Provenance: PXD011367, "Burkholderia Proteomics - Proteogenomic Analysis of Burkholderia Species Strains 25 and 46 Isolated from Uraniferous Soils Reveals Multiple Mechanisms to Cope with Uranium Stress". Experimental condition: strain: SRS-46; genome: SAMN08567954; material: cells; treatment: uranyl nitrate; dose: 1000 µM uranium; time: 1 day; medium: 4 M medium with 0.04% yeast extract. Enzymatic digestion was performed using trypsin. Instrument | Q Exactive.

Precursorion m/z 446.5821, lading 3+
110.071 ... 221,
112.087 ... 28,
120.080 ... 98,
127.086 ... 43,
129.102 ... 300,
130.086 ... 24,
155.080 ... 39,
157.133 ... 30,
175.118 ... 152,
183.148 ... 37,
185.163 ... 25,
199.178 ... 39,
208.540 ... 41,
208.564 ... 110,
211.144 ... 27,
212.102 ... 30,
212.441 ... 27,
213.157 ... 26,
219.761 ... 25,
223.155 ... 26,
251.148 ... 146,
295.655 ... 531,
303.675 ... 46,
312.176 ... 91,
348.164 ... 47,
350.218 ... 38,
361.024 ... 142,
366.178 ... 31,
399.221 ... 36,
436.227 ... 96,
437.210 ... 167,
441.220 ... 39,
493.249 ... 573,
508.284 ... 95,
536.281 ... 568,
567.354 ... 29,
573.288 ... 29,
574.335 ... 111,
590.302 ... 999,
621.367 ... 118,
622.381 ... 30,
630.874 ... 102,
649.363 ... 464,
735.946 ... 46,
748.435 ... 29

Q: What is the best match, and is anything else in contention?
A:
  HLDAVLVPGGFGR [near certain]

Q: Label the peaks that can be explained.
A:
y6: 590.302
y5: 493.249
b5: 536.281
y6^2: 295.655
b6: 649.363
immonium H: 110.071
b4: 437.210
y1: 175.118
b2: 251.148
a6: 621.367
immonium F: 120.080
y4: 436.227
a5: 508.284
b3-H2O: 348.164
int. PG-CO: 127.086
int. PG: 155.080
int. LDAV: 399.221
b3: 366.178
int. PGG: 212.102
b7: 748.435
immonium R-NH3: 112.087
a2: 223.155
int. VL: 213.157
int. VL-CO: 185.163

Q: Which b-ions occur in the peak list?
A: b2, b3, b4, b5, b6 and b7.

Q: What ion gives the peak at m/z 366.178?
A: The peak at m/z 366.178 is b3: the first 3 residues (HLD), charge 1+.

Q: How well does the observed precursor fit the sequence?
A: The calculated m/z equals 446.5823; accordingly, the error equals -0.5 ppm.

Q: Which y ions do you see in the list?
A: y1, y4, y5 and y6.